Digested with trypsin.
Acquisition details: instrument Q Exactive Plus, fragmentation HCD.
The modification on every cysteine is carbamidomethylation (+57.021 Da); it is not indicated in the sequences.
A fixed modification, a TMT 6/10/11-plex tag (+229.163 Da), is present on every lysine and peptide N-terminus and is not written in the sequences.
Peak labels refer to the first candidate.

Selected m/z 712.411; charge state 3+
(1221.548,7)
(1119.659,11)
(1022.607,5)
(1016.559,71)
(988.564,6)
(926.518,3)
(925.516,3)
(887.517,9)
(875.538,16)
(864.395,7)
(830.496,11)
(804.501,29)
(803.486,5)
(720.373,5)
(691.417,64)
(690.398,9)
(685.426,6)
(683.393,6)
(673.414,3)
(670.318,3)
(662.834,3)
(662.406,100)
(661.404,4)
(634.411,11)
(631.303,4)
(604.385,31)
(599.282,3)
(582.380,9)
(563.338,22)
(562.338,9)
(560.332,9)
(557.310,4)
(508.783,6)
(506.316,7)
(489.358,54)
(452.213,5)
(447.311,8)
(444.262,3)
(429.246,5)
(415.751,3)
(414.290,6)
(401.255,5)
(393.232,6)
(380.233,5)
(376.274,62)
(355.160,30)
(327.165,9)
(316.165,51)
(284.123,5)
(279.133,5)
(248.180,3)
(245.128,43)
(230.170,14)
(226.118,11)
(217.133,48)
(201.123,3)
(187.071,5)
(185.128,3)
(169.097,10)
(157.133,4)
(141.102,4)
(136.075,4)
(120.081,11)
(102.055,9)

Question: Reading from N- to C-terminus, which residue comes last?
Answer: Lysine, written K.

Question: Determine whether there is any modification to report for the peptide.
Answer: No modification to report.

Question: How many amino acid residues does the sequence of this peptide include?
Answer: 16 residues.

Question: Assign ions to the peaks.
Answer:
mz,ion
102.055,immonium E
120.081,immonium F
136.075,immonium Y
141.102,internal-PA-CO
157.133,internal-AL-CO
169.097,internal-PA
185.128,internal-AL
187.071,internal-GE
201.123,internal-LS
217.133,internal-PF-CO
226.118,internal-PAG
230.170,cleaved tag
245.128,internal-PF
284.123,internal-GEP
316.165,internal-PFA
355.160,internal-PAGE
376.274,y1
393.232,b1
429.246,internal-PFAL
452.213,internal-PAGEP
489.358,y2
506.316,b2
560.332,y8(2+)
563.338,b3
599.282,internal-PAGEPF
604.385,y3
631.303,internal-PFALSD
634.411,a4
662.406,b4
691.417,y4
804.501,y5
830.496,b6
875.538,y6
887.517,b7
988.564,a8
1016.559,b8
1022.607,y7
1119.659,y8

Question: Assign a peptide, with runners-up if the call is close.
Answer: YLGVPAGEPFALSDIK
Assignment confidence: 99%
Other candidates: none

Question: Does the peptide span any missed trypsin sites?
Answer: None were missed.

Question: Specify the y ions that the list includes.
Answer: y1, y2, y3, y4, y5, y6, y7 and y8.

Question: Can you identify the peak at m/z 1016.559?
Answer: m/z 1016.559 is identified as b8, representing the first 8 residues (YLGVPAGE), charge 1+.